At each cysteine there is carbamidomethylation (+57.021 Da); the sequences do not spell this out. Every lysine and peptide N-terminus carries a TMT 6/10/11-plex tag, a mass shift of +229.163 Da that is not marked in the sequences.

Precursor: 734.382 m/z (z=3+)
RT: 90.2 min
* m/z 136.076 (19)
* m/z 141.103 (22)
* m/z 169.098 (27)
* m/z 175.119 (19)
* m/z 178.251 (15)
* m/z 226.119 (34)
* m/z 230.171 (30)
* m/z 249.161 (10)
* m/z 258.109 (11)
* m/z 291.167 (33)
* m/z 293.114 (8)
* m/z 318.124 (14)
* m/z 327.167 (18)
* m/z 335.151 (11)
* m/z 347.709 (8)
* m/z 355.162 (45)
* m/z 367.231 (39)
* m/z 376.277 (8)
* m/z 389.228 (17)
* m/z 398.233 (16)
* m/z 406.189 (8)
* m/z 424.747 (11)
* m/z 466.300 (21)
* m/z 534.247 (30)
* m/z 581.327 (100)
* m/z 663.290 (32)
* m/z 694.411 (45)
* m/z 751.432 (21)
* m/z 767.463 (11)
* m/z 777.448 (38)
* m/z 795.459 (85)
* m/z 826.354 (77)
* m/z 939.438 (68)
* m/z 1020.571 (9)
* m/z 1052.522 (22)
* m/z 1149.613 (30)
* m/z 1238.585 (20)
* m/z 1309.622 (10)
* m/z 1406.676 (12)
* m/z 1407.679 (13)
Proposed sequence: HVDLTPAGEILYEQACR
Assignment confidence: confident, 99%
Formula: C93[13C]4H154N25[15N]O30S
Share of listed intensity explained: 94%
Backbone bonds with an ion: 16 of 16
Observed mass: 2200.124 Da
Fragment assignments: 136.076 immonium Y | 141.103 int PA-CO | 169.098 int PA | 175.119 y1 | 226.119 int PAG | 230.171 cleaved tag | 258.109 int EQ | 291.167 b3++ | 293.114 int YE | 318.124 y2-NH3 | 327.167 int TPAG | 335.151 y2 | 347.709 b4++ | 355.162 int PAGE | 367.231 b1 | 389.228 b5-H2O++ | 398.233 b5++ | 406.189 y3 | 466.300 b2 | 534.247 y4 | 581.327 b3 | 663.290 y5 | 694.411 b4 | 767.463 a5 | 777.448 b5-H2O | 795.459 b5 | 826.354 y6 | 939.438 y7 | 1020.571 b8 | 1052.522 y8 | 1149.613 b9 | 1238.585 y10 | 1309.622 y11 | 1406.676 y12 | 1407.679 y12 M+1

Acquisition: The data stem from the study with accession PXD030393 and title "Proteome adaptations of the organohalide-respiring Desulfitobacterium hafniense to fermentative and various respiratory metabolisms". Organism: Desulfitobacterium hafniense DCB-2. Experimental condition: strain: DCB-2; material: cells; extract: OFF-Gel peptide fraction; fraction: 03. The enzyme used for digestion was trypsin. Note that the data were acquired on Orbitrap Fusion Lumos with HCD fragmentation.